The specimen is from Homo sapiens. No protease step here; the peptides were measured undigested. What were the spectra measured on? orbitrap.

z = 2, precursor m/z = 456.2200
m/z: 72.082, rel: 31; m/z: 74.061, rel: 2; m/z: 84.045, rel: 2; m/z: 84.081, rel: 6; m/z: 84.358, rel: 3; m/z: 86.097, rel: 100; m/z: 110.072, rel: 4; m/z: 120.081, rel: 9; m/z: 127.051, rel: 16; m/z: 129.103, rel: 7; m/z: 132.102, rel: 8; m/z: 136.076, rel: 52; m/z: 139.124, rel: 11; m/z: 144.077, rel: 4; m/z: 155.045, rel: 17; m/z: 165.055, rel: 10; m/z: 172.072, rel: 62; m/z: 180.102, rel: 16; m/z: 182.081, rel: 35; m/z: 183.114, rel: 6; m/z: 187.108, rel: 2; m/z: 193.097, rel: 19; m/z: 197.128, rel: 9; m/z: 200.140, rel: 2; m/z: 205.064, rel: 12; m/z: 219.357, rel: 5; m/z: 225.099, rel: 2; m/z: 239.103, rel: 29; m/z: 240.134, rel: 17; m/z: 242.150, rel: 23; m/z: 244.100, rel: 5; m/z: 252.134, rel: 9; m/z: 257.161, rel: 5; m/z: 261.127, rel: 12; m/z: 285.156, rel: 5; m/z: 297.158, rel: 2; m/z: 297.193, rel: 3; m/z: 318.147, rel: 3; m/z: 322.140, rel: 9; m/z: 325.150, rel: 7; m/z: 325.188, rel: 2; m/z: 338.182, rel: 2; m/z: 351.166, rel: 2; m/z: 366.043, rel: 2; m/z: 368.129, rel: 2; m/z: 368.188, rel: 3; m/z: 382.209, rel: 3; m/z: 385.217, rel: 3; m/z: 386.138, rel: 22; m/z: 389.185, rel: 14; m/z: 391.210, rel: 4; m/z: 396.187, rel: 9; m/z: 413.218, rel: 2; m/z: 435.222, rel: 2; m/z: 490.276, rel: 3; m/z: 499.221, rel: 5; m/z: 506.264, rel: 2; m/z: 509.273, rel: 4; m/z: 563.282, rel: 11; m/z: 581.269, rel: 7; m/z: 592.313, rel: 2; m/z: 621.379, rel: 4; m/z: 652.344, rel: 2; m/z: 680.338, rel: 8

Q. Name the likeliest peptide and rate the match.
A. GNIGALM(ox)GY - confident, 99%

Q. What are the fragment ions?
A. 86.097 = L/I immonium | 172.072 = b2 | 136.076 = Y immonium | 182.081 = y1 | 239.103 = y2 | 242.150 = int(IGA) | 386.138 = y3 | 155.045 = b2-NH3 | 389.185 = int(GALM(ox)) | 205.064 = int(M(ox)G) | 261.127 = int(LM(ox)) | 563.282 = y6-CH4SO | 322.140 = y3-CH4SO | 396.187 = b5-NH3 | 325.150 = b4-NH3 | 499.221 = y4 | 285.156 = b3 | 257.161 = a3 | 509.273 = b6-NH3 | 144.077 = a2 | 318.147 = int(LM(ox)G) | 435.222 = y4-CH4SO | 413.218 = b5 | 368.129 = y3-H2O | 506.264 = y5-CH4SO

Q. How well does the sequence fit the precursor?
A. Compared with the calculated m/z (456.2182), the error amounts to +3.9 ppm.

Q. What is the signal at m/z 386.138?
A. Ion: y3. m/z: 386.138. Corresponds to the last 3 residues (MGY), charge 1+.

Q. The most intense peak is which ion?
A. m/z 86.097 is assigned as L/I immonium, that is, the immonium ion of leucine or isoleucine.